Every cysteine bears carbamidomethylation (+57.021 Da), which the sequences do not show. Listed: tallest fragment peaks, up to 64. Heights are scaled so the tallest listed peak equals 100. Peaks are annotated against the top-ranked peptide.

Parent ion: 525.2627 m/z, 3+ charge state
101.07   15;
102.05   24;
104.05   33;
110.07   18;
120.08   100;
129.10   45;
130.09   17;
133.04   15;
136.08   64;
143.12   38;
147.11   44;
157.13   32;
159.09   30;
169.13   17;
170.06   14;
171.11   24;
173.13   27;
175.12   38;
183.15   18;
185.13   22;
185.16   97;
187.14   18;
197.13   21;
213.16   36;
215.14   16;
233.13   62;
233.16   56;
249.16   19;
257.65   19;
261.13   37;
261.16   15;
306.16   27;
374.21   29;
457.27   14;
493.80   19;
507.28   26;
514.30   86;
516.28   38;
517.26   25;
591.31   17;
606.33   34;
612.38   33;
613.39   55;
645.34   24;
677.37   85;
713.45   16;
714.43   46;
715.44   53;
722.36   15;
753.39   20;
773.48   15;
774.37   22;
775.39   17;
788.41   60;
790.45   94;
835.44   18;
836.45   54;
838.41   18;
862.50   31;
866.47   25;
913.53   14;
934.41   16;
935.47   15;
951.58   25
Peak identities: y4 514.30, a2 143.12, y1 175.12, imm(M) 104.05, imm(E) 102.05, y5 645.34, b2 171.11, y4++ 257.65, y7 934.41, imm(C(cam)) 133.04
Rank 1: GLIGGELCEMPLER
Reliability: probable, 90%
Modifications: only the fixed ones
Molecular formula: C66H112N18O22S2
Calculated mass: 1572.7640 Da
Error: +1.4 ppm
Intensity explained: 15%
Cleavages seen: 5 of 13
Source protein: ATP synthase subunit alpha (atpA, A0A6N2U709)
Residues: 121-134
Measured neutral mass: 1572.766 Da
Order not fixed by the main ion series: G1-L2, I3-L7, C8-E9, P11-E13

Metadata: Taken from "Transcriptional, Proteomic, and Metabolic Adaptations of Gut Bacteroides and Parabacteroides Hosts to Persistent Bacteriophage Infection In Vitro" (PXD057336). Enzyme: trypsin. Spectra were recorded on Orbitrap Exploris 480 using HCD fragmentation.